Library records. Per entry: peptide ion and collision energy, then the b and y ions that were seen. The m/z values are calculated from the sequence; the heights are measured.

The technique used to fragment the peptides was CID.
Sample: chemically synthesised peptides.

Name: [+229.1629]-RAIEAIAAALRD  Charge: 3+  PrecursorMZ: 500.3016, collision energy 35
616.341|1.000(y6+) 548.837|0.963(b9++) 350.221|0.815(b4++) 513.319|0.667(b8++) 545.304|0.667(y5+) 477.800|0.518(b7++)
385.740|0.482(b5++) 442.282|0.463(b6++) 474.267|0.370(y4+) 800.462|0.259(y8+) 386.271|0.241(b1+) 605.379|0.241(b10++)
770.472|0.241(b5+) 729.425|0.204(y7+) 273.156|0.093(y5++) 403.230|0.093(y3+) 193.639|0.074(b1++) 285.700|0.074(b3++)
699.435|0.074(b4+) 883.556|0.074(b6+) 229.158|0.056(b2++) 683.430|0.056(b11++) 465.256|0.037(y9++) 1042.589|0.037(y10+)
1096.668|0.037(b9+) 290.146|0.019(y2+) 557.317|0.019(y11++) 570.393|0.019(b3+) 929.505|0.019(y9+) 954.593|0.019(b7+)

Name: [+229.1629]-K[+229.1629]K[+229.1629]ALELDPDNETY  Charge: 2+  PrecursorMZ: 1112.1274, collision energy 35
743.484|1.000(b7++) 1485.961|0.280(b7+) 849.524|0.270(b9++) 738.294|0.100(y6+) 971.067|0.100(b11++) 1021.590|0.060(b12++)
685.971|0.050(b6++) 906.545|0.040(b10++) 1257.850|0.040(b5+) 1370.934|0.030(b6+) 587.428|0.020(b1+) 792.010|0.020(b8++)
944.686|0.020(b2+) 1015.723|0.020(b3+) 1128.807|0.020(b4+) 1095.448|0.010(y9+)

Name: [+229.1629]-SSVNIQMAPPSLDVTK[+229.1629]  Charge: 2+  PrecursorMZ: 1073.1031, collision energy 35
1085.640|1.000(y8+) 1060.566|0.530(b8+) 989.529|0.400(b7+) 576.392|0.280(y3+) 1156.677|0.240(y9+) 858.488|0.230(b6+)
730.430|0.180(b5+) 617.346|0.170(b4+) 1157.619|0.160(b9+) 988.588|0.140(y7+) 1287.718|0.140(y10+) 376.276|0.130(y1+)
891.535|0.090(y6+) 477.323|0.070(y2+) 503.303|0.060(b3+) 1415.777|0.060(y11+) 1569.814|0.060(b13+) 691.419|0.050(y4+)
804.503|0.040(y5+) 1528.861|0.030(y12+) 1642.904|0.030(y13+) 317.202|0.020(b1+) 404.234|0.020(b2+) 1769.931|0.020(b15+)
578.842|0.010(y9++)

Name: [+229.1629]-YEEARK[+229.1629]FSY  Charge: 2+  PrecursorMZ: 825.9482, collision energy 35
735.411|1.000(b8++) 1000.578|0.910(y6+) 691.895|0.870(b7++) 651.319|0.850(b3+) 522.276|0.490(b2+) 773.440|0.420(y4+)
565.314|0.410(y7++) 618.361|0.310(b6++) 1129.620|0.310(y7+) 393.234|0.240(b1+) 500.793|0.230(y6++) 722.356|0.220(b4+)
1258.663|0.200(y8+) 878.457|0.160(b5+) 629.835|0.100(y8++) 929.541|0.080(y5+) 439.732|0.030(b5++) 465.274|0.020(y5++)
416.182|0.010(y3+) 1382.783|0.010(b7+)

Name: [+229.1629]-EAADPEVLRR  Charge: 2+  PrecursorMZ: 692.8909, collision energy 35
616.314|1.000(b4+) 769.468|0.760(y6+) 1210.663|0.090(b9+) 543.373|0.030(y4+) 842.409|0.030(b6+) 359.213|0.020(b1+)
605.835|0.020(b9++) 672.415|0.020(y5+) 385.238|0.010(y6++) 430.250|0.010(b2+) 501.287|0.010(b3+) 513.788|0.010(y9++)
1026.569|0.010(y9+)

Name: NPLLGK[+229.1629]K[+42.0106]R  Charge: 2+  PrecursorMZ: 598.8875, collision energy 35
493.340|1.000(y6++) 852.550|0.600(b6+) 541.866|0.520(y7++) 759.504|0.460(y4+) 345.224|0.450(y2+) 1022.656|0.340(b7+)
872.588|0.270(y5+) 325.187|0.190(b3+) 436.798|0.160(y5++) 495.293|0.140(b5+) 175.119|0.100(y1+) 511.832|0.090(b7++)
702.482|0.090(y3+) 985.672|0.080(y6+) 438.271|0.070(b4+) 212.103|0.060(b2+) 380.256|0.040(y4++) 426.779|0.040(b6++)

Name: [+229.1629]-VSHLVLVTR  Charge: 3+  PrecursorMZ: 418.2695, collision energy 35
488.319|1.000(y4+) 333.710|0.930(b4++) 553.330|0.770(b3+) 587.388|0.750(y5+) 383.245|0.690(b5++) 277.168|0.550(b3++)
375.235|0.360(y3+) 489.321|0.240(b7++) 439.787|0.170(b6++) 175.119|0.160(y1+) 700.472|0.120(y6+) 539.845|0.100(b8++)
666.414|0.070(b4+) 276.167|0.060(y2+) 329.239|0.060(b1+) 350.739|0.060(y6++) 462.785|0.030(y8++) 294.197|0.020(y5++)
244.663|0.010(y4++) 765.482|0.010(b5+)

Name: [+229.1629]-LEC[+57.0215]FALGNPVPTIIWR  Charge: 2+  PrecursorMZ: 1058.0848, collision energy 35
785.467|1.000(y6+) 963.517|1.000(b6+) 981.588|0.950(y8+) 850.433|0.920(b5+) 1134.582|0.890(b8+) 1152.652|0.790(y10+)
1330.703|0.650(b10+) 779.396|0.360(b4+) 1020.539|0.340(b7+) 1265.736|0.300(y11+) 632.328|0.260(b3+) 1095.631|0.250(y9+)
1336.774|0.230(y12+) 1643.873|0.200(y14+) 472.297|0.170(b2+) 822.440|0.170(y14++) 1483.842|0.140(y13+) 474.282|0.130(y3+)
1772.915|0.130(y15+) 688.414|0.120(y5+) 1231.634|0.110(b9+) 343.254|0.070(b1+) 587.366|0.070(y4+) 1641.887|0.070(b13+)
1941.051|0.070(b15+) 361.198|0.060(y2+) 633.372|0.060(y11++) 884.535|0.060(y7+) 1754.971|0.060(b14+) 742.425|0.030(y13++)
886.961|0.030(y15++) 576.830|0.020(y10++) 1528.803|0.020(b12+) 668.890|0.010(y12++)